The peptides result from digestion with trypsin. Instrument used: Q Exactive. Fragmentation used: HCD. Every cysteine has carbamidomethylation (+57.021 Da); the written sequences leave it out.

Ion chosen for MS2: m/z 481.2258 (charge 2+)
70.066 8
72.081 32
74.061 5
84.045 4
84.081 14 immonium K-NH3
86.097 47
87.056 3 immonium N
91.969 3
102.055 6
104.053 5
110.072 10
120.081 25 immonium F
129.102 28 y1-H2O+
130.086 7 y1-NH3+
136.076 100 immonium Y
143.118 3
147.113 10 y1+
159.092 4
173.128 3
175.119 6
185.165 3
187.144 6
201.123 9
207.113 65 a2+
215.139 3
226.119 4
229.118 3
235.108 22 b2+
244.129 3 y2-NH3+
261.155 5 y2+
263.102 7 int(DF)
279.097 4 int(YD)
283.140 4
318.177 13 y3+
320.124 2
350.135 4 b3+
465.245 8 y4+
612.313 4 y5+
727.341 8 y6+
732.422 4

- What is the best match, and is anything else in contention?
  AYDFFGNK (99%)

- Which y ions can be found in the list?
  y1, y2, y3, y4, y5 and y6.

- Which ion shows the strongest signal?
  The annotation at m/z 136.076 is immonium Y, which stands for the immonium ion of tyrosine.

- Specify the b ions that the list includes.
  b2 and b3.

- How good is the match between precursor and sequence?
  From the calculated m/z, 481.2243, an error of +3.0 ppm follows.